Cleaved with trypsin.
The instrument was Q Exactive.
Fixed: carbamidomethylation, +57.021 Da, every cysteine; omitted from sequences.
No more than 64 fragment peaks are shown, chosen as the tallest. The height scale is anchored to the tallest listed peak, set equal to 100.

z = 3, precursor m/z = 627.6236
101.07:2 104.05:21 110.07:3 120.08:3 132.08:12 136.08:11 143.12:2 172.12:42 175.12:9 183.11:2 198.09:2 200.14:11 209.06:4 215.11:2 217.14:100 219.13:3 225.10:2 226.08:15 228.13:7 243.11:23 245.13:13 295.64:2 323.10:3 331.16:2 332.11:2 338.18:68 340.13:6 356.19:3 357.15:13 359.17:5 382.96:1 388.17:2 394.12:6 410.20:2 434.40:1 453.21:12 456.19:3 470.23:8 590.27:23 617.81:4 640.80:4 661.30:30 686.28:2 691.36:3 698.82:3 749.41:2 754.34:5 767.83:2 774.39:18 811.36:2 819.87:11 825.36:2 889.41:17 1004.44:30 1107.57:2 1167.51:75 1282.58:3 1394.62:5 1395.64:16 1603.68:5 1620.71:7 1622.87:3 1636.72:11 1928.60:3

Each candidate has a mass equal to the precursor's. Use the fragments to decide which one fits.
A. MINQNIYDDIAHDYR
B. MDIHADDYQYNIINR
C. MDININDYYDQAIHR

Option A. Ion types: b and y; matched: 16 for A, 1 for B and 1 for C.

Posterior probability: 99%
Fragment assignments:
mz,ion
101.07,imm Q
104.05,imm M
110.07,imm H
136.08,imm Y
175.12,y1
200.14,int IN-CO
215.11,int NQ-CO
217.14,a2
228.13,int IN
243.11,int NQ
245.13,b2
295.64,y4^2
331.16,y5^2
338.18,y2
356.19,int INQ
357.15,int NQN
359.17,b3
394.12,int YDD
453.21,y3
470.23,int INQN
590.27,y4
640.80,y10^2
661.30,y5
774.39,y6
889.41,y7
1004.44,y8
1167.51,y9
1394.62,y11
1636.72,y13